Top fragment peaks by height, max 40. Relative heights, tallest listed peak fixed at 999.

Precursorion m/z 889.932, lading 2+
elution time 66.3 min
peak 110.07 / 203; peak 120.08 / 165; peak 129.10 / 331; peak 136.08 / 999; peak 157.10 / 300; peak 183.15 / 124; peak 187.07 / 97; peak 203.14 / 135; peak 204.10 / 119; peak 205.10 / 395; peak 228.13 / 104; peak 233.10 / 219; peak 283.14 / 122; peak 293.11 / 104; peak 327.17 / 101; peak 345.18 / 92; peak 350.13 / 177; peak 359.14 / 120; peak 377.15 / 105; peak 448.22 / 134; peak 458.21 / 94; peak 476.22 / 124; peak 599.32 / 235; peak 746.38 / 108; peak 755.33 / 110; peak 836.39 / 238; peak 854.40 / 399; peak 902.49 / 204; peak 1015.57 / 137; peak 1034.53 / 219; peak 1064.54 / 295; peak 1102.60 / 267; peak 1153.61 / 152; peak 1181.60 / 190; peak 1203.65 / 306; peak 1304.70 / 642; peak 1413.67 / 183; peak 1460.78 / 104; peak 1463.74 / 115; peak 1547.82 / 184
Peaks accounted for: y(2) +AL (203.14), b(8) (755.33), b(9) +V (854.40), b(11) +PI (1064.54), b(14) +YEG (1413.67), b(9)-H2O (836.39), int. YEG (350.13), imm H (110.07), imm Y (136.08)
Best hit: SGDGVTHTVPIYEGYAL [probable]
Chemical formula: C80H119N19O27
Share of listed intensity explained: 32%
Bond coverage: 5 of 16
Residues whose order the peaks leave open: S1-T8, P10-I11, Y12-G14, A16-L17
Another precursor seems to contribute: TMSGVTTSLRFPGQLNA/2 at m/z 890.46, with y(2) (204.10), b(2) (233.10), b(4) (377.15), b(5) (476.22), y(6) (599.32), y(7) (746.38), y(8) (902.49), y(9) (1015.57), b(10) (1034.53), y(10) (1102.60), b(11) (1181.60), y(11) (1203.65), y(12) (1304.70), y(14) (1460.78), b(14) (1463.74), y(15) (1547.82)

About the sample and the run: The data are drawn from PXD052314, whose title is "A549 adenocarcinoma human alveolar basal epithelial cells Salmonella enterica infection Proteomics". Organisms in this study: Escherichia coli and Homo sapiens. Experimental condition: strain: A549; material: cells. These are peptides measured without any protease digest. How were the spectra acquired? On Orbitrap Exploris 480, using HCD.